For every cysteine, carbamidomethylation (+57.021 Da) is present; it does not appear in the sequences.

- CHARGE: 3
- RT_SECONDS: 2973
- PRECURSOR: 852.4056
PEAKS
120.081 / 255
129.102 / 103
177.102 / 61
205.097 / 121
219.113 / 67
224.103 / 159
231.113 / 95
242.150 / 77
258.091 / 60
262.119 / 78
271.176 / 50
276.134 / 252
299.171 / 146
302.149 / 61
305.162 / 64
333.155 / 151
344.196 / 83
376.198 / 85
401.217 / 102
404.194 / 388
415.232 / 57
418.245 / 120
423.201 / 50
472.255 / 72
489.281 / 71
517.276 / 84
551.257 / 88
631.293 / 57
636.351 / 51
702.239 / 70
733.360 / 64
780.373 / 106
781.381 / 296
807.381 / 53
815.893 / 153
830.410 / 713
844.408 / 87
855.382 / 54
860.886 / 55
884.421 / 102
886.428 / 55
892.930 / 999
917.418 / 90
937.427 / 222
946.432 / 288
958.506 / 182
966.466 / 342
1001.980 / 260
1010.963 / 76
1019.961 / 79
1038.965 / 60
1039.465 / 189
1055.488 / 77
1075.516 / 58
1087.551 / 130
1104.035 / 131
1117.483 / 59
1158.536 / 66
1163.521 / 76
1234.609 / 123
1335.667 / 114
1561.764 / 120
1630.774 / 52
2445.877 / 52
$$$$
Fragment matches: 830.410 (y7); 781.381 (y13++); 946.432 (y16++); 120.081 (immonium F); 276.134 (int GFA); 937.427 (y16-H2O++); 958.506 (y8); 299.171 (b4); 1087.551 (y9); 1234.609 (y10); 1561.764 (y13); 1335.667 (y11); 517.276 (b6); 1019.961 (y17++); 1055.488 (y18++); 242.150 (b3); 1010.963 (y17-H2O++); 489.281 (a6); 733.360 (y6); 271.176 (a4); 423.201 (int GFAF)
Sequence: GAIGFAFP[+15.9949]GCPETFEKPQQQSSR
Confidence: favoured, 75%

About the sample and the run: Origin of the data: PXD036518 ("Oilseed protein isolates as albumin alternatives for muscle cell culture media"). The sample: organism: Glycine max; material: soybean protein isolate; extract: alkaline extraction, acid precipitation, soluble at pH 7.2, ultrafiltration 3 kDa. Enzyme: trypsin. Spectra were acquired by HCD fragmentation; the instrument was Orbitrap Exploris 480.